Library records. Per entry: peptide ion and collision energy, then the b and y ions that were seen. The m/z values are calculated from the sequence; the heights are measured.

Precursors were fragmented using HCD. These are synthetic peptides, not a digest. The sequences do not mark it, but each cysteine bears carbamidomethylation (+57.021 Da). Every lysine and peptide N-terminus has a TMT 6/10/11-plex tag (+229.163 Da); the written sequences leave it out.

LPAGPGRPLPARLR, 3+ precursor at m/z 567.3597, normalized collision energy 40
(175.119, 539) "y_1"
(288.203, 120) "y_2"
(306.701, 40) "y_5++"
(343.254, 999) "b_1"
(411.769, 70) "y_7++"
(439.774, 410) "b_7++"
(444.304, 20) "y_3"
(488.301, 20) "b_8++"
(489.820, 20) "y_8++"
(511.344, 180) "b_3"
(544.843, 210) "b_9++"
(568.366, 529) "b_4"
(593.369, 70) "b_10++"
(595.367, 220) "y_11++"
(612.394, 120) "y_5"
(628.887, 100) "b_11++"
(630.886, 20) "y_12++"
(679.412, 390) "y_13++"
(706.938, 50) "b_12++"
(722.440, 110) "b_6"
(725.478, 30) "y_6"
(763.480, 390) "b_13++"
(822.531, 360) "y_7"

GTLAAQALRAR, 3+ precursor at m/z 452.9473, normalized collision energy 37
(175.119, 300) "y_1"
(246.156, 130) "y_2"
(258.174, 20) "y_4++"
(287.192, 60) "b_1"
(293.693, 40) "y_5++"
(357.722, 30) "y_6++"
(388.239, 460) "b_2"
(393.241, 30) "y_7++"
(402.257, 30) "y_3"
(428.759, 70) "y_8++"
(485.301, 100) "y_9++"
(501.323, 869) "b_3"
(515.341, 50) "y_4"
(535.825, 80) "y_10++"
(556.343, 110) "b_9++"
(572.361, 999) "b_4"
(586.378, 130) "y_5"
(591.861, 60) "b_10++"
(643.398, 400) "b_5"
(714.437, 70) "y_6"
(771.456, 110) "b_6"
(785.474, 130) "y_7"
(842.493, 60) "b_7"
(856.511, 110) "y_8"
(955.577, 20) "b_8"
(969.595, 30) "y_9"

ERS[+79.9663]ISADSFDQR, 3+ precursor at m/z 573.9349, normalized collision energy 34
(175.119, 150) "y_1"
(258.161, 110) "b_2++"
(303.178, 999) "y_2"
(341.660, 140) "b_3++"
(359.213, 60) "b_1"
(418.204, 20) "y_3"
(441.718, 20) "b_5++"
(477.236, 30) "b_6++"
(515.314, 20) "b_2"
(534.750, 110) "b_7++"
(565.273, 30) "y_4"
(578.266, 20) "b_8++"
(652.305, 160) "y_5"
(709.314, 120) "b_10++"
(767.332, 50) "y_6"
(838.369, 50) "y_7"
(925.401, 70) "y_8"
(1038.485, 30) "y_9"

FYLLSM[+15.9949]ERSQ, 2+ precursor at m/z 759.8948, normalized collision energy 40
(147.076, 30) "y_1"
(234.108, 30) "y_2"
(377.239, 949) "b_1"
(390.210, 460) "y_3"
(519.252, 200) "y_4"
(540.302, 959) "b_2"
(653.386, 999) "b_3"
(766.470, 509) "b_4"
(853.502, 280) "b_5"

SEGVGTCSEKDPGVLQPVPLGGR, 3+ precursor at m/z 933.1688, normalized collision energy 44
(175.119, 340) "y_1"
(232.140, 50) "y_2"
(289.162, 110) "y_3"
(317.202, 350) "b_1"
(402.246, 50) "y_4"
(446.245, 450) "b_2"
(499.299, 609) "y_5"
(503.266, 539) "b_3"
(598.367, 70) "y_6"
(602.335, 330) "b_4"
(659.356, 200) "b_5"
(695.420, 410) "y_7"
(747.387, 40) "b_10++"
(760.404, 100) "b_6"
(804.901, 290) "b_11++"
(823.478, 50) "y_8"
(881.938, 110) "b_13++"
(920.435, 90) "b_7"
(931.472, 30) "b_14++"
(936.562, 80) "y_9"
(1007.467, 170) "b_8"
(1035.631, 40) "y_10"
(1092.652, 60) "y_11"
(1136.509, 120) "b_9"
(1189.705, 999) "y_12"